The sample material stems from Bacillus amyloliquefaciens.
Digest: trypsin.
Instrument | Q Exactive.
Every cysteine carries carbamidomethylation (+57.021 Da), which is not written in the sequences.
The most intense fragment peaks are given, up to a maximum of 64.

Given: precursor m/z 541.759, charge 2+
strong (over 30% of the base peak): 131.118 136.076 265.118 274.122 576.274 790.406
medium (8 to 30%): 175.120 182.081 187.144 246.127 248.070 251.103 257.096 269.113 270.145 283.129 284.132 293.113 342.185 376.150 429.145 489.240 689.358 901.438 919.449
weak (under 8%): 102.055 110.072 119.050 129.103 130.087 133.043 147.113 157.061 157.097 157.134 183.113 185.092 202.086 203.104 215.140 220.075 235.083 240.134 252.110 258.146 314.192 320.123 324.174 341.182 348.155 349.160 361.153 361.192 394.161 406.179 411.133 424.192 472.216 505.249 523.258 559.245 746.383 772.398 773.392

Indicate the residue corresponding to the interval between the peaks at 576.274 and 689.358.
The match is leucine or isoleucine (L/I): gap 113.084, residue mass 113.084.

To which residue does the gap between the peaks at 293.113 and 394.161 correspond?
Observed 101.048, residue mass 101.048, matched to threonine (T).

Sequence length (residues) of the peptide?
Its length is 9 residues.

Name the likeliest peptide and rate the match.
{"YETLSQGER": 0.99}

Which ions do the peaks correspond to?
y1 at 175.120, y4 at 489.240, y5 at 576.274, y6 at 689.358, y7 at 790.406, y8 at 919.449, b2 at 293.113, b3 at 394.161, y4-17 at 472.216, y5-17 at 559.245, y7-18 at 772.398, y8-18 at 901.438, b3-18 at 376.150, a2 at 265.118, int. TL-28 at 187.144, int. TL at 215.140, E immonium at 102.055, Y immonium at 136.076